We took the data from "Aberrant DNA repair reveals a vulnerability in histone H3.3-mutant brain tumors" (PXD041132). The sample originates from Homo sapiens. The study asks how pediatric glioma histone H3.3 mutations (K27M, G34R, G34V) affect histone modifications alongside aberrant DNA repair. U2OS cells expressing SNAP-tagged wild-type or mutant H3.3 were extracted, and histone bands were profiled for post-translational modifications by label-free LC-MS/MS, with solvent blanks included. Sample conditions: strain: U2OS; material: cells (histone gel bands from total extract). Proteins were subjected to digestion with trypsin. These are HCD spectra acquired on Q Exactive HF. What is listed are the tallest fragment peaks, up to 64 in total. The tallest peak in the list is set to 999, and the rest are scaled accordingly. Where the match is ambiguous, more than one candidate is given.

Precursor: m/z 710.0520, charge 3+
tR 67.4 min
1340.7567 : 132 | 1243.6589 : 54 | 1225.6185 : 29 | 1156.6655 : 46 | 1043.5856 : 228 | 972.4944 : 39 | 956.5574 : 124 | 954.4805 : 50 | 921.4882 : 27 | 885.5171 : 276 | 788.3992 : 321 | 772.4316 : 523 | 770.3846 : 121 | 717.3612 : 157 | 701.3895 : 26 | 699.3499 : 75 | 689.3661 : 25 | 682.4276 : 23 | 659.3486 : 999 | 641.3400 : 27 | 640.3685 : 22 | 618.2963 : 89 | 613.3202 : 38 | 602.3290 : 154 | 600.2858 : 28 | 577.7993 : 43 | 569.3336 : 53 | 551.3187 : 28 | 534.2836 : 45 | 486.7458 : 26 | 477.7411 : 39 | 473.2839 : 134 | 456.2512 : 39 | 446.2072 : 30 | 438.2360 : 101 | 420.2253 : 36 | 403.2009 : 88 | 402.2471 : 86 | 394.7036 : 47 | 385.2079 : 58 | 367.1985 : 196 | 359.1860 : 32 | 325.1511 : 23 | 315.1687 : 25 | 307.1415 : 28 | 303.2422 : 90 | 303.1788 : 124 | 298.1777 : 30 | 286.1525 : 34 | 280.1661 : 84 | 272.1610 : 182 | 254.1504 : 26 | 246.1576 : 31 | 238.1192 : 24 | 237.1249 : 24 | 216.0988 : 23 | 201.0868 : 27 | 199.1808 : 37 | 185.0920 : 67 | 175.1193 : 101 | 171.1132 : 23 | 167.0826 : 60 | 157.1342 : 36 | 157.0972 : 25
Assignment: SK(+56.03)MSQVAPSLSALIGEAVGAR
ID confidence: probable
Elemental formula: C91H158N26O30S; Calculated mass: 2127.1358 Da; Error: -0.8 ppm; Matched intensity: 85%; Cleavages seen: 17 of 20; Organism: Homo sapiens; Measured neutral mass: 2127.134 Da; Order not shown by the fragments: S1-K2, S4-Q5, P8-S9
Annotation:
157.0972,VG internal
167.0826,PS-18 internal
171.1132,VA internal
175.1193,y1
185.0920,PS internal
201.0868,EA internal
216.0988,SQ internal
246.1576,y2
254.1504,b2-18
272.1610,b2
280.1661,PSL-18 internal
286.1525,y3-17
298.1777,PSL internal
303.1788,y3
315.1687,SQV internal
359.1860,b6^2
385.2079,PSLS internal
394.7036,b7^2
402.2471,y4
403.2009,b3
446.2072,MSQV internal
473.2839,y5
477.7411,b9-18^2
486.7458,b9^2
534.2836,b10-18^2
569.3336,PSLSAL internal
577.7993,b11-18^2
600.2858,b5-18
602.3290,y6
613.3202,b12-18^2
618.2963,b5
641.3400,y7-18
659.3486,y7
689.3661,a6
699.3499,b6-18
717.3612,b6
770.3846,b7-18
772.4316,y8
788.3992,b7
885.5171,y9
954.4805,b9-18
956.5574,y10
1043.5856,y11
1156.6655,y12
1225.6185,b12-18
1340.7567,y14